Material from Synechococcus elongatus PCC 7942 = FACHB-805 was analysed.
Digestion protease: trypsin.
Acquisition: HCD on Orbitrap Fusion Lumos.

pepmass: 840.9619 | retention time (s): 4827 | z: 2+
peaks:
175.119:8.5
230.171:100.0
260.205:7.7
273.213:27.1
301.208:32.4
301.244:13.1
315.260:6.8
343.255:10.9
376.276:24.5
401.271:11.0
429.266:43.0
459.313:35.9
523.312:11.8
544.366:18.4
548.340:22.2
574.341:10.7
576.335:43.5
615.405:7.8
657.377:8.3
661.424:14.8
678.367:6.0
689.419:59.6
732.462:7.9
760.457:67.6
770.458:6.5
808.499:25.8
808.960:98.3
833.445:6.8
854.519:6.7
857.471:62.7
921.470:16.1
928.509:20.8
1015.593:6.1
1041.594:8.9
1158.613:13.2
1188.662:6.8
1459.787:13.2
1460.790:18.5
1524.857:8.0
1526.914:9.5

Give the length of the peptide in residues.
Its length is 10 residues.

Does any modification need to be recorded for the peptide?
Yes, this peptide carries a TMT 6/10/11-plex tag on the N-terminus, oxidation on M9 and a TMT 6/10/11-plex tag on K10.

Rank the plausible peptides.
(tmt)-AQFLAPWDM(ox)K(tmt)
Conf.: 0.99

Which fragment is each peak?
whole tag 230.171
a1 273.213
b1 301.208
y1 376.276
a2 401.271
b2 429.266
y2-64 459.313
y2 523.312
a3 548.340
y3-64 574.341
b3 576.335
a4 661.424
b4 689.419
a5 732.462
b5 760.457
precursor-64^2 808.960
y5-64 857.471
y5 921.470
y6-64 928.509
y7-64 1041.594
b8 1158.613
y8-64 1188.662